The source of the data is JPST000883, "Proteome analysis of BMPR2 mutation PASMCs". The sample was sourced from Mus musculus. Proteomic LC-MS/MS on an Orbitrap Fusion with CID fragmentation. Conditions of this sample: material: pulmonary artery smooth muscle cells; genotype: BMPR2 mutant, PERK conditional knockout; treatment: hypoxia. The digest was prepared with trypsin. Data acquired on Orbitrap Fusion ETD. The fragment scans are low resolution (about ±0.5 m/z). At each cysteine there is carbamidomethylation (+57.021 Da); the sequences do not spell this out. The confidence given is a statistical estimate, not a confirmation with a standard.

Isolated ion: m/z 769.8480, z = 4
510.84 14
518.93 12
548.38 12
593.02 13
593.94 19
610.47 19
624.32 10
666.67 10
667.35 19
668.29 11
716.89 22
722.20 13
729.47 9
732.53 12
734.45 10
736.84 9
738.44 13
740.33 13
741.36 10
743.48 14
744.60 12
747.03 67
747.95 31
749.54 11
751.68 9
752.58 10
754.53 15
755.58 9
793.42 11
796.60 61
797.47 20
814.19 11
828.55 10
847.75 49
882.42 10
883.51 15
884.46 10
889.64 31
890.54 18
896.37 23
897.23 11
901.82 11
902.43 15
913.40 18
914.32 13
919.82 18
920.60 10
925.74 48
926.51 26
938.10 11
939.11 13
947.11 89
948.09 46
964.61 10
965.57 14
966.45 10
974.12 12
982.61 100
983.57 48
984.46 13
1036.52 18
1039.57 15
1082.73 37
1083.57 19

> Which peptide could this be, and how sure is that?
  NGMAGYYGVSLADWVCLAQHESNYNTR | 99%

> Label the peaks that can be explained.
667.35	y5
668.29	y5 isotope
740.33	b7-17
743.48	b14^2
747.03	y12^2
754.53	y6
755.58	y6 isotope
796.60	y13^2
814.19	b8
883.51	y7
884.46	y7 isotope
889.64	y14^2
913.40	b9
914.32	b9 isotope
925.74	y24^3
947.11	y15^2
982.61	y16^2
1082.73	y18^2

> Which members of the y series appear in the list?
y5, y6, y7, y12, y13, y14, y15, y16, y18 and y24.